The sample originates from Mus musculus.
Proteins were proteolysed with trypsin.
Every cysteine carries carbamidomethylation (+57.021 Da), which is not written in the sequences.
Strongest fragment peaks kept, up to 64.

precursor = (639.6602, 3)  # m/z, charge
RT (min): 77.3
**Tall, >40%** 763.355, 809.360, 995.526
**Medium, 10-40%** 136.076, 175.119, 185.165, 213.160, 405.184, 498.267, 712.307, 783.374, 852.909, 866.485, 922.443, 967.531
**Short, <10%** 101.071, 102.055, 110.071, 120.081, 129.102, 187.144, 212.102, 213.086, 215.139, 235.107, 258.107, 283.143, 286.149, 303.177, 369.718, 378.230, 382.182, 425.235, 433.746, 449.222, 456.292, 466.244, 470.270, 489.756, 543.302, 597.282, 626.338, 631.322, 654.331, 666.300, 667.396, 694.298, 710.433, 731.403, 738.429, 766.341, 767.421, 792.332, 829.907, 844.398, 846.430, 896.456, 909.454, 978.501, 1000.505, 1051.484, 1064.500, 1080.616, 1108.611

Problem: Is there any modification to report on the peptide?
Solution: Yes, it bears formylation on S12.

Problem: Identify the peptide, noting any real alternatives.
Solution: VLSRPNAQELPS[+27.9949]MYQR
How sure: 0.90

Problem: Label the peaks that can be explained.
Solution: imm Q at 101.071; imm E at 102.055; imm Y at 136.076; y1 at 175.119; a2 at 185.165; internal-PN at 212.102; internal-PS[+27.9949] at 213.086; b2 at 213.160; internal-QE at 258.107; internal-PNA at 283.143; y2-NH3 at 286.149; y2 at 303.177; b7++ at 369.718; y6++ at 405.184; b8-NH3++ at 425.235; b8++ at 433.746; b4 at 456.292; y3 at 466.244; b9-NH3++ at 489.756; b9++ at 498.267; y4 at 597.282; y5-H2O at 694.298; a7 at 710.433; y5 at 712.307; b7 at 738.429; y6-NH3 at 792.332; y6 at 809.360; y14-NH3++ at 844.398; y14++ at 852.909; b8 at 866.485; y15++ at 909.454; y7 at 922.443; a9 at 967.531; b9-NH3 at 978.501; b9 at 995.526; y8 at 1051.484; a10 at 1080.616; b10 at 1108.611

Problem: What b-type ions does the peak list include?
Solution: b2, b4, b7, b8, b9 and b10.

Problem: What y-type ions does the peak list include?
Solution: y1, y2, y3, y4, y5, y6, y7, y8, y14 and y15.

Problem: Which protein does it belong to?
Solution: Prohibitin-2 (Phb2, O35129), residues 108 to 123.

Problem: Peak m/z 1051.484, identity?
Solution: m/z 1051.484, ion y8, the last 8 residues (ELPSMYQR), charge 1+.